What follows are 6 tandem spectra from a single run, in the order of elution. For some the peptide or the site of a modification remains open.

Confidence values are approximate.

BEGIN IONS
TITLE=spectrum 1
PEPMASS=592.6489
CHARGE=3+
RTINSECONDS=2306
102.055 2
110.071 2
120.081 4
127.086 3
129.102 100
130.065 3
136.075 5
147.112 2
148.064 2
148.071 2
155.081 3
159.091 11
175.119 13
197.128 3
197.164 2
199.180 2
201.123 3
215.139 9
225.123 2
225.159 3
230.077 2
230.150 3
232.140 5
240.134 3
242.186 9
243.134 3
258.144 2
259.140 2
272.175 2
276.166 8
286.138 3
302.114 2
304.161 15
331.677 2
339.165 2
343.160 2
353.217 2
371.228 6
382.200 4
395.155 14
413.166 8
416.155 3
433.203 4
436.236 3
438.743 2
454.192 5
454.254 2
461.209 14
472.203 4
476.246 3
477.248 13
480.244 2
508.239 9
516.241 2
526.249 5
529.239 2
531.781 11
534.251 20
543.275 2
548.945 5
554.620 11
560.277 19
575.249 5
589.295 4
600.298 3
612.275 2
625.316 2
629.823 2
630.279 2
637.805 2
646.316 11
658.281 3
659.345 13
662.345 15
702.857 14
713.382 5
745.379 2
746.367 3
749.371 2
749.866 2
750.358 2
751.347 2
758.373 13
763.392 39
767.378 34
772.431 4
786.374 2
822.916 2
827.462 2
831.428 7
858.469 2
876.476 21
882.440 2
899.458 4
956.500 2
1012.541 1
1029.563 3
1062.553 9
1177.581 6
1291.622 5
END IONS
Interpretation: LKELNDWLTKTEER picked at isotope +1
Certainty: firm
PTMs: none
Taxon: Homo sapiens
Neutral mass: 1774.925 Da (M+1 peak)
Fragment annotation:
m/z 102.055: imm. E
m/z 159.091: imm. W
m/z 175.119: y1
m/z 197.128: int(LT-H2O)
m/z 215.139: int(LT)
m/z 225.123: int(EL-H2O)
m/z 225.159: b2-NH3
m/z 230.077: int(ND)
m/z 230.150: int(TK)
m/z 240.134: int(KE-H2O)
m/z 242.186: b2
m/z 243.134: int(EL)
m/z 258.144: int(KE)
m/z 302.114: int(DW)
m/z 304.161: y2
m/z 331.677: y5^2+
m/z 343.160: int(LND)
m/z 353.217: b3-H2O
m/z 371.228: b3
m/z 382.200: y6^2+
m/z 416.155: int(NDW)
m/z 433.203: y3
m/z 438.743: y7^2+
m/z 472.203: int(ELND)
m/z 516.241: y4-H2O
m/z 529.239: int(LNDW)
m/z 531.781: y8^2+
m/z 534.251: y4
m/z 554.620: y13^3+
m/z 589.295: y9^2+
m/z 637.805: y10-NH3^2+
m/z 646.316: y10^2+
m/z 662.345: y5
m/z 702.857: y11^2+
m/z 713.382: b6
m/z 745.379: y6-H2O
m/z 746.367: y6-NH3
m/z 758.373: y12-H2O^2+
m/z 763.392: y6
m/z 767.378: y12^2+
m/z 822.916: y13-NH3^2+
m/z 831.428: y13^2+
m/z 858.469: y7-H2O
m/z 876.476: y7
m/z 882.440: b7-NH3
m/z 899.458: b7
m/z 1012.541: b8
m/z 1062.553: y8
m/z 1177.581: y9
m/z 1291.622: y10

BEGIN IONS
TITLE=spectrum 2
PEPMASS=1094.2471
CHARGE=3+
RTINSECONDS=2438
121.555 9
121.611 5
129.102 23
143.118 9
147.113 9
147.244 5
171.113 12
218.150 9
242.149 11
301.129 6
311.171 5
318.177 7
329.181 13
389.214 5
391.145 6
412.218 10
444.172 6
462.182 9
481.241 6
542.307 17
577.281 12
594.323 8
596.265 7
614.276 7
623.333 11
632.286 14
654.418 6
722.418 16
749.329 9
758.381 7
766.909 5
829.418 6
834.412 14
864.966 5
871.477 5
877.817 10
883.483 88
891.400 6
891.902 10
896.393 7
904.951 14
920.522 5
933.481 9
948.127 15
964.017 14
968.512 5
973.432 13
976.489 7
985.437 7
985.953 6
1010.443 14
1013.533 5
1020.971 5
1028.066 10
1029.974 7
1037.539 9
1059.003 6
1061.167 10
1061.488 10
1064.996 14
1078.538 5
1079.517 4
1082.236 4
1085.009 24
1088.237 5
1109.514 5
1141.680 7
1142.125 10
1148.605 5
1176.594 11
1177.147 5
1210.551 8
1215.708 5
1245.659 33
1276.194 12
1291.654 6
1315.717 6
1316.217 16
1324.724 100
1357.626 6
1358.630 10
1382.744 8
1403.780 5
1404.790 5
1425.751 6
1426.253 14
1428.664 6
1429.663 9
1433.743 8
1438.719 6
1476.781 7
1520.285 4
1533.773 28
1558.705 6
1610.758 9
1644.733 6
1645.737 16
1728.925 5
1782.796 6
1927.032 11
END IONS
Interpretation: GIASTSDPPTANIKPTPVVSTPSKVTAAAMAGNK picked at isotope +1
Certainty: firm
PTMs: none
Taxon: Homo sapiens
Neutral mass: 3279.719 Da (M+1 peak)
Fragment annotation:
m/z 129.102: y1-H2O
m/z 143.118: a2
m/z 147.113: y1
m/z 171.113: b2
m/z 242.149: b3
m/z 311.171: b4-H2O
m/z 318.177: y3
m/z 329.181: b4
m/z 389.214: y4
m/z 391.145: int(STSD)
m/z 412.218: b5-H2O
m/z 481.241: int(PPTAN)
m/z 594.323: int(PPTANI)
m/z 614.276: b7-H2O
m/z 623.333: y13^2+
m/z 632.286: b7
m/z 766.909: y16^2+
m/z 834.412: y9
m/z 864.966: y18^2+
m/z 933.481: y10
m/z 964.017: y20^2+
m/z 1013.533: y31^3+
m/z 1028.066: y21^2+
m/z 1088.237: p-NH3^3+
m/z 1148.605: y12
m/z 1177.147: y24^2+
m/z 1245.659: y13
m/z 1276.194: y26^2+
m/z 1315.717: y27-H2O^2+
m/z 1316.217: y27-NH3^2+
m/z 1324.724: y27^2+
m/z 1425.751: y29^2+
m/z 1426.253: y29^2+ isotope
m/z 1433.743: y15
m/z 1728.925: y18
m/z 1927.032: y20

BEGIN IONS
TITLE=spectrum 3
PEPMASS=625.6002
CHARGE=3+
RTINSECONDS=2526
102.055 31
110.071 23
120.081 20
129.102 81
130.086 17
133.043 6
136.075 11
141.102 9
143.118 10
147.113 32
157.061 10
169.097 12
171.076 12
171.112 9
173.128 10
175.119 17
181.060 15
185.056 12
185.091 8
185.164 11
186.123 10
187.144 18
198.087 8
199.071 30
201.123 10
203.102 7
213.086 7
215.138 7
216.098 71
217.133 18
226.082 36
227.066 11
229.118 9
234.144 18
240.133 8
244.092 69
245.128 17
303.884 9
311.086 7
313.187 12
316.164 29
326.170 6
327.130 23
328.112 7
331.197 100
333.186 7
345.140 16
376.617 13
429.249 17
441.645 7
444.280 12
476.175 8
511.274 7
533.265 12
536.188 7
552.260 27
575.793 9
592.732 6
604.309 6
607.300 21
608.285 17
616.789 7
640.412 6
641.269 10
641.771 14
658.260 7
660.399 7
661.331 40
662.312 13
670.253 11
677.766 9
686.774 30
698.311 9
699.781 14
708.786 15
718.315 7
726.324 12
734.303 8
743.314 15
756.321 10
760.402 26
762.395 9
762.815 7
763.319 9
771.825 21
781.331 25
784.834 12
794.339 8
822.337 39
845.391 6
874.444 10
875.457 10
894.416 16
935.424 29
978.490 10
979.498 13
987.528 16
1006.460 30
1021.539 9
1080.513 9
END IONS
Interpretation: C(cam)GQ(deam)C(cam)RFGALC(cam)EAETGR picked at isotope +2
Certainty: fair
Neutral mass: 1873.779 Da (M+2 peak)
Fragment annotation:
m/z 102.055: imm. E
m/z 120.081: imm. F
m/z 133.043: a1
m/z 175.119: y1
m/z 316.164: y3-NH3
m/z 333.186: y3
m/z 533.265: y5
m/z 662.312: y6
m/z 822.337: y7
m/z 935.424: y8
m/z 1006.460: y9

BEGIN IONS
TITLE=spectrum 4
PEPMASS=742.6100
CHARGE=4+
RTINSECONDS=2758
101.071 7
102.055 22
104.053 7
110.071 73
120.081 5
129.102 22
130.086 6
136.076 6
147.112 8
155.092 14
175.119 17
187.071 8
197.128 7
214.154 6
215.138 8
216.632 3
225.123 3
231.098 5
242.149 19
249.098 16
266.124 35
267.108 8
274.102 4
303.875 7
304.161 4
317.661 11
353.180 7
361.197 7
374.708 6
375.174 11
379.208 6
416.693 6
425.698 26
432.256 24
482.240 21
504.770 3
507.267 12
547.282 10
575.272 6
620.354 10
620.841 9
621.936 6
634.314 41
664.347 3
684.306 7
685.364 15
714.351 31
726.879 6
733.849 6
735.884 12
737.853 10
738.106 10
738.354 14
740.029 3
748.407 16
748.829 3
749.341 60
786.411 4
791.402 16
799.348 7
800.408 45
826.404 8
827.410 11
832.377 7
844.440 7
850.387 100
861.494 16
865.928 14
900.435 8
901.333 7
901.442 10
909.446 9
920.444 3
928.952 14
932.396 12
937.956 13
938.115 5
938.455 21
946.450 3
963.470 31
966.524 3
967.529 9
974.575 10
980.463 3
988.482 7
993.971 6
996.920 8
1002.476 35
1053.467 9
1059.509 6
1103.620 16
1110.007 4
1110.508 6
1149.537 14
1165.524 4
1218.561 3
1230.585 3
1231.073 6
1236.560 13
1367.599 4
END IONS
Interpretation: HQLQLQLLEHETEMSGELTDSDKER picked at isotope +1
Certainty: firm
PTMs: none
Taxon: Homo sapiens
Neutral mass: 2966.411 Da (M+1 peak)
Fragment annotation:
m/z 101.071: imm. Q
m/z 102.055: imm. E
m/z 104.053: imm. M
m/z 110.071: imm. H
m/z 175.119: y1
m/z 187.071: int(GE)
m/z 197.128: int(LT-H2O)
m/z 214.154: int(QL-CO)
m/z 215.138: int(LT)
m/z 216.632: y3^2+
m/z 231.098: int(ET)
m/z 242.149: int(QL)
m/z 249.098: b2-NH3
m/z 266.124: b2
m/z 267.108: int(EH)
m/z 274.102: int(SGE)
m/z 304.161: y2
m/z 317.661: y5^2+
m/z 361.197: b3-H2O
m/z 374.708: b6^2+
m/z 375.174: y6^2+
m/z 379.208: b3
m/z 416.693: y7-H2O^2+
m/z 425.698: y7^2+
m/z 432.256: y3
m/z 482.240: y8^2+
m/z 507.267: b4
m/z 547.282: y4
m/z 575.272: y10^2+
m/z 620.354: b5
m/z 620.841: b10^2+
m/z 621.936: y16^3+
m/z 634.314: y5
m/z 684.306: y12^2+
m/z 685.364: b11^2+
m/z 726.879: b12-H2O^2+
m/z 735.884: b12^2+
m/z 737.853: p-H2O^4+
m/z 738.106: p-NH3^4+
m/z 738.354: p-NH3^4+ isotope
m/z 740.029: b19^3+
m/z 748.407: b6
m/z 748.829: y13^2+
m/z 749.341: y6
m/z 791.402: b13-H2O^2+
m/z 799.348: y14^2+
m/z 800.408: b13^2+
m/z 832.377: y7-H2O
m/z 850.387: y7
m/z 861.494: b7
m/z 865.928: b14^2+
m/z 900.435: b15-H2O^2+
m/z 909.446: b15^2+
m/z 928.952: b16-H2O^2+
m/z 932.396: y16^2+
m/z 937.956: b16^2+
m/z 938.455: b16^2+ isotope
m/z 946.450: y8-NH3
m/z 963.470: y8
m/z 974.575: b8
m/z 993.971: b17-NH3^2+
m/z 996.920: y17^2+
m/z 1002.476: b17^2+
m/z 1053.467: y18^2+
m/z 1103.620: b9
m/z 1110.007: y19^2+
m/z 1110.508: y19^2+ isotope
m/z 1149.537: y10
m/z 1165.524: y20-NH3^2+
m/z 1218.561: y11-H2O
m/z 1230.585: y21^2+
m/z 1236.560: y11
m/z 1367.599: y12

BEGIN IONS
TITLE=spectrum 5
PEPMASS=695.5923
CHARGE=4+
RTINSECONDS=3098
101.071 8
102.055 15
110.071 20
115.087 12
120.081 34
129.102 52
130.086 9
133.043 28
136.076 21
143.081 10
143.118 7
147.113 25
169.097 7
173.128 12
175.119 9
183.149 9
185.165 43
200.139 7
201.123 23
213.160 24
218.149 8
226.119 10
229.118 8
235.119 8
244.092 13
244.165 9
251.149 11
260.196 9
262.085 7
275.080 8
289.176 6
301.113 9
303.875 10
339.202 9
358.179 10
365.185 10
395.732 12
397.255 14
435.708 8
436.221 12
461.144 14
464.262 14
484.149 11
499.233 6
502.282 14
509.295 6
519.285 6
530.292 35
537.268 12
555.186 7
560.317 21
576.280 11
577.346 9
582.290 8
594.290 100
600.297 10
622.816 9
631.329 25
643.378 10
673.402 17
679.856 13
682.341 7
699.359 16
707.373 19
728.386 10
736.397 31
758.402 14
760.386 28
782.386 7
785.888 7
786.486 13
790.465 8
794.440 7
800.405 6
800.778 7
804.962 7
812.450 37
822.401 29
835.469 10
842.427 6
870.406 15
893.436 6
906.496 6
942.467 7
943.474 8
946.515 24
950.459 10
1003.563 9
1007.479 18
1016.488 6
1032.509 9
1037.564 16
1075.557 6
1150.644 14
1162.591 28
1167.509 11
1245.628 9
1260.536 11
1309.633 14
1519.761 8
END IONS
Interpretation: VLEDNKLPGAIC(cam)SLTC(cam)GGADIGTAM(ox)AK picked at isotope +1
Certainty: firm
PTMs: carbamidomethylation on C12, carbamidomethylation on C16 and oxidation on M25
Taxon: Homo sapiens
Neutral mass: 2778.340 Da (M+1 peak)
Fragment annotation:
m/z 102.055: imm. E
m/z 129.102: y1-H2O
m/z 130.086: y1-NH3
m/z 133.043: imm. C(cam)
m/z 147.113: y1
m/z 185.165: a2
m/z 200.139: y2-H2O
m/z 201.123: y2-NH3
m/z 213.160: b2
m/z 218.149: y2
m/z 226.119: int(PGA)
m/z 244.092: int(GAD)
m/z 275.080: int(C(cam)GG)
m/z 301.113: int(GGAD)
m/z 339.202: int(LPGA)
m/z 365.185: y3
m/z 436.221: y4
m/z 499.233: int(PGAIC(cam))
m/z 519.285: b10^2+
m/z 530.292: y6-CH4SO
m/z 537.268: y5
m/z 576.280: y6-H2O
m/z 594.290: y6
m/z 643.378: y7-CH4SO
m/z 682.341: b6-NH3
m/z 699.359: b6
m/z 707.373: y7
m/z 758.402: y8-CH4SO
m/z 794.440: b7-H2O
m/z 812.450: b7
m/z 822.401: y8
m/z 893.436: y9
m/z 950.459: y10
m/z 1007.479: y11
m/z 1037.564: b10
m/z 1150.644: b11
m/z 1167.509: y12

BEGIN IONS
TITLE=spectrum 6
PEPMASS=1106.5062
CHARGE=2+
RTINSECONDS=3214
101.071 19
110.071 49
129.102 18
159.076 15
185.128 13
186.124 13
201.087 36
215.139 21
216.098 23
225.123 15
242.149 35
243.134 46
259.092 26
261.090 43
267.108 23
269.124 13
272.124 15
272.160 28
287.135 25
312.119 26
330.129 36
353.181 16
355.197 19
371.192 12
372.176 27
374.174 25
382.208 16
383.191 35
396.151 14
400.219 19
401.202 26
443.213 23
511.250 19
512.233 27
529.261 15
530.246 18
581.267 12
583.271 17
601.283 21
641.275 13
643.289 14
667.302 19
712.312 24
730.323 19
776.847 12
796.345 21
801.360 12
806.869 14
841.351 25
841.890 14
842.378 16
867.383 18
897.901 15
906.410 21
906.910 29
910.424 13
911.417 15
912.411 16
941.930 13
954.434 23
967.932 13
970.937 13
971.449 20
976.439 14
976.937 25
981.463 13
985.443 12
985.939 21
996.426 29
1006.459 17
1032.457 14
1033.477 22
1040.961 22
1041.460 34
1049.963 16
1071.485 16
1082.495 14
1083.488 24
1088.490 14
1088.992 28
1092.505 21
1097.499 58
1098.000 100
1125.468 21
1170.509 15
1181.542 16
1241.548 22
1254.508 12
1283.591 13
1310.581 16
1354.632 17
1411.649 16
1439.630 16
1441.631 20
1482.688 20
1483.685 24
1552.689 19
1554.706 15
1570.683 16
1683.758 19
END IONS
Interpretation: no peptide assigned
Neutral mass: 2210.998 Da

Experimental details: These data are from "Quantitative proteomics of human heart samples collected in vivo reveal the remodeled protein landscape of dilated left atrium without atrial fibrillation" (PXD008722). Species sampled: Homo sapiens. The sample: material: right atrium biopsy; clinical group: mitral valve regurgitation; fraction: 3. Digest: trypsin. Data were collected with HCD fragmentation on Q Exactive.